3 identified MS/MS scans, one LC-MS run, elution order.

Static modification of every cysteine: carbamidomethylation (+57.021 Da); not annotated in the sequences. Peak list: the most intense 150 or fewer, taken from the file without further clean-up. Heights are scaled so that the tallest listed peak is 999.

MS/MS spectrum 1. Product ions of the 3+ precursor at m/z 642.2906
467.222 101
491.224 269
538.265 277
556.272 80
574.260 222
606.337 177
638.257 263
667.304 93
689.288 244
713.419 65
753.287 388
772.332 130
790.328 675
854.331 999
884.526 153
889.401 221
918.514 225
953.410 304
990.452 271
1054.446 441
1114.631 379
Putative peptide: EQLNAESVTVTDM(ox)SGDGR
Confidence in the match: fairly high, 90%
Intensity explained: 81%
Annotation: 854.331 y8, 790.328 y8-CH4SO, 1054.446 y10, 753.287 y7, 953.410 y9, 538.265 b5-H2O, 990.452 y10-CH4SO, 491.224 y5, 638.257 y6, 689.288 y7-CH4SO, 574.260 y6-CH4SO, 889.401 y17-H2O++, 467.222 b4-H2O, 667.304 b6-H2O, 556.272 b5

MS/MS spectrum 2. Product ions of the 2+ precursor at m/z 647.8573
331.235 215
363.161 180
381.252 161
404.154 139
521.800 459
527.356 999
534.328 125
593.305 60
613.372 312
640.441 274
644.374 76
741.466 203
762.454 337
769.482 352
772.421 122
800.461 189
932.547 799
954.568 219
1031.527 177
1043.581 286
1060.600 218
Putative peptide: AYQYEIPVLAK
Confidence in the match: high, 99%
Intensity explained: 64%
Annotation: 527.356 y5, 932.547 y8, 521.800 y9-H2O++, 769.482 y7, 1043.581 y9-NH3, 640.441 y6, 1060.600 y9, 331.235 y3, 381.252 int. PVLA

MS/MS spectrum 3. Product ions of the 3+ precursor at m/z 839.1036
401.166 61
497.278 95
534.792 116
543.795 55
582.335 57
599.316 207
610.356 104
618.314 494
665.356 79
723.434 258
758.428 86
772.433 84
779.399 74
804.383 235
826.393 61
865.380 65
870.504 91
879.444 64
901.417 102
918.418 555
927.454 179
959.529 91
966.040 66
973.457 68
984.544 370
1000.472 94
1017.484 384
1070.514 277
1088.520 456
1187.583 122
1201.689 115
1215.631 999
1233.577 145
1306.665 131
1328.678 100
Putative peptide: IPGGATLIFDTELVAVNGEPSSEAK
Confidence in the match: fairly high, 90%
Intensity explained: 65%
Annotation: 1215.631 b12, 918.418 y9, 618.314 y6, 1088.520 y11, 1017.484 y10, 1070.514 y11-H2O, 723.434 b8, 804.383 y8, 1187.583 y12, 610.356 b7, 497.278 b6, 1000.472 y10-NH3, 870.504 b9, 401.166 int. EPSS

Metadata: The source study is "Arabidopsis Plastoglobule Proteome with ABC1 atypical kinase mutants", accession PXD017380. Sample source (organism): Arabidopsis thaliana. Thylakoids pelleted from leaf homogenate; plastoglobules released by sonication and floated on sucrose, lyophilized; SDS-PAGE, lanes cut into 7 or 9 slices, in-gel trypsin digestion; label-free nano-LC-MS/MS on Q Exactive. Experimental condition: strain: Col-0; time: 2.5 weeks growth; medium: soil, 16 hour photoperiod. Digested with trypsin. The peptides were measured on Q Exactive.